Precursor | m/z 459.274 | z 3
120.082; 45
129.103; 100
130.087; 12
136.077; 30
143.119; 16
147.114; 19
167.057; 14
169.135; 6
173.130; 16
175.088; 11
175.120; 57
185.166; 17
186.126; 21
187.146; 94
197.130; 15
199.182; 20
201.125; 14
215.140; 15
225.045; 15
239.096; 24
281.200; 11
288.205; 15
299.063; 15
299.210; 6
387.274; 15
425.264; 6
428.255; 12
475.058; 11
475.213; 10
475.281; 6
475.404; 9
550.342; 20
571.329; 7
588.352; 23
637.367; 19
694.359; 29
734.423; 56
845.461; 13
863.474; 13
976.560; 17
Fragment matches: y_1 +R (175.120), y_2 +I (288.205), y_3 +V (387.274), y_4 +Y (550.342), y_5 +S (637.367), y_6 +P (734.423), y_7 +E (863.474), y_8 +L (976.560), b_2 +TI (215.140), y_7-H2O (845.461), b_2-H2O (197.130), a_2 (187.146), internal GK (186.126), internal IGK (299.210), internal GKLE (428.255), immonium Y (136.077)
Suggested sequence: TIGKLEPSYVIR (confident, 99%)
Molecular formula: C63H106N16O18 | Calculated monoisotopic mass: 1374.7871 Da | Explained intensity: 48% | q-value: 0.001 | Protein: Vacuolar protein sorting-associated protein 11 homolog (VPS11, Q9H270) | Residues: 414-425 | Order not fixed by the main ion series: T1-I2, G3-K4

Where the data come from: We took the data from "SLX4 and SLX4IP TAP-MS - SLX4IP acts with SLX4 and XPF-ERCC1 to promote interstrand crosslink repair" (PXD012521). Species of origin: Homo sapiens. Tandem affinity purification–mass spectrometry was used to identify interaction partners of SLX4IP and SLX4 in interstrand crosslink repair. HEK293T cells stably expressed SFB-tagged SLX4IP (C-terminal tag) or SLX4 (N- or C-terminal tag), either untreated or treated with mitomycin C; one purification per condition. The sample: strain: HEK293T; material: cells; treatment: mitomycin C; dose: 100 ng/ml; time: 24 h; extract: tandem affinity purification (streptavidin and S-protein beads). The digesting enzyme was trypsin. Which instrument and fragmentation? Q Exactive and HCD.